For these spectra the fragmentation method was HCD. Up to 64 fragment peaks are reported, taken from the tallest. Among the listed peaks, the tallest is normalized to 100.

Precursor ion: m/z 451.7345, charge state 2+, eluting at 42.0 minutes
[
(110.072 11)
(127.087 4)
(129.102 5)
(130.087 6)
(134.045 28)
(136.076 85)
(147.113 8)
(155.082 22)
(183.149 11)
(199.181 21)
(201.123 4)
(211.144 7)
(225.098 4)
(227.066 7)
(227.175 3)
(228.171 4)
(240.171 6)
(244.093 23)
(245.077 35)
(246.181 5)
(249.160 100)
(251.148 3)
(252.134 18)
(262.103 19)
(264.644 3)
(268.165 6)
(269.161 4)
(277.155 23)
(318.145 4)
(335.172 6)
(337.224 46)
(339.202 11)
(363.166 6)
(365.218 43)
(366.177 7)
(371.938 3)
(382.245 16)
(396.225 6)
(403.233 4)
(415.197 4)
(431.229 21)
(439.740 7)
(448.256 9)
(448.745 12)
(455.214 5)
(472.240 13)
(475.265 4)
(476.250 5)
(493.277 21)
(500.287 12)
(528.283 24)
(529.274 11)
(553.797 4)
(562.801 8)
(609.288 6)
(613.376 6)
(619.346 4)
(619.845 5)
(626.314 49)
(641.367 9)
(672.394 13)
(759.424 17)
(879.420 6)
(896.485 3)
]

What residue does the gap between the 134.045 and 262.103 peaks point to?
The separation is 128.058, consistent with glutamine (Q) at residue mass 128.059.

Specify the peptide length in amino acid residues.
8 residues long.

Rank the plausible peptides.
YLPGPLQD 98%

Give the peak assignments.
134.05 [y1], 262.10 [y2], 472.24 [y4], 626.31 [y6], 277.16 [b2], 431.23 [b4], 528.28 [b5], 641.37 [b6], 244.09 [y2-H2O], 245.08 [y2-NH3], 455.21 [y4-NH3], 609.29 [y6-NH3], 249.16 [a2], 403.23 [a4], 500.29 [a5], 127.09 [PG-CO internal], 155.08 [PG internal], 183.15 [LP-CO internal], 211.14 [LP internal], 252.13 [PGP internal], 268.17 [LPG internal], 339.20 [PLQ internal], 365.22 [LPGP internal], 396.23 [GPLQ internal], 493.28 [PGPLQ internal], 136.08 [imm. Y]